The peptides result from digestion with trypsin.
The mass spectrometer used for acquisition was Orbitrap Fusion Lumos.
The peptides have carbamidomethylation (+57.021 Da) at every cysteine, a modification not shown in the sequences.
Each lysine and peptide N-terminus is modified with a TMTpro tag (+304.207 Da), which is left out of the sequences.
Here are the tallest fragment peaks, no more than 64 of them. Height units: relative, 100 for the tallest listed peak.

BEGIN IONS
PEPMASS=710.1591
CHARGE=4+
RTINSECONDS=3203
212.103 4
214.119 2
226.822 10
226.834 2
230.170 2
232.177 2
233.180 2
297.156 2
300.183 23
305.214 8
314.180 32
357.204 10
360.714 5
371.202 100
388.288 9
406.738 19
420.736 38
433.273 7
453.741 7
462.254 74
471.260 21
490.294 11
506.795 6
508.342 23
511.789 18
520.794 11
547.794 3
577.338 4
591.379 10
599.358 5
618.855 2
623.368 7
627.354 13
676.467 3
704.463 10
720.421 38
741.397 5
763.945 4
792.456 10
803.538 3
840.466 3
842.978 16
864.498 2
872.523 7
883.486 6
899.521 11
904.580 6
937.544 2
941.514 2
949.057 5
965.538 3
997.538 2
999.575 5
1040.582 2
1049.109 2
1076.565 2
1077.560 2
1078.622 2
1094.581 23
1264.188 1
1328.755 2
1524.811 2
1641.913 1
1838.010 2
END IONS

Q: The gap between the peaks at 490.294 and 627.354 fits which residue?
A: The observed gap, 137.060, agrees with the residue mass of histidine (H), 137.059.

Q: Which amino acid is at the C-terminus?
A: Lysine [K].

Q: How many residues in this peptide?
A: Its length is 18 residues.

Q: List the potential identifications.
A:
1. QGHNVTVLTGKPNYPDGK, probability 0.99

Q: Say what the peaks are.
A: y2 (508.34) | y3 (623.37) | y4 (720.42) | y4++ (360.71) | y5 (883.49) | y7 (1094.58) | y7++ (547.79) | y8++ (763.95) | y9++ (792.46) | y10++ (842.98) | y11++ (899.52) | y12++ (949.06) | y13++ (999.58) | y14++ (1049.11) | b1 (433.27) | b2 (490.29) | b3 (627.35) | b3++ (314.18) | b4 (741.40) | b4++ (371.20) | b5 (840.47) | b5++ (420.74) | b6 (941.51) | b6++ (471.26) | b7 (1040.58) | b7++ (520.79) | b8++ (577.34) | b11++ (872.52) | y7-H2O (1076.57) | y7-NH3 (1077.56) | b6-H2O++ (462.25) | b7-H2O++ (511.79) | b9-H2O++ (618.86) | a3 (599.36) | internal PN (212.10) | internal NV (214.12) | internal TGK (591.38) | internal LTGK (704.46) | cleaved tag (305.21)

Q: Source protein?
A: Putative glycosyltransferase (Bd1696, Q6MMD9), residues 27 to 44.

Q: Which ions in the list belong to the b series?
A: b1, b2, b3, b4, b5, b6, b7, b8 and b11.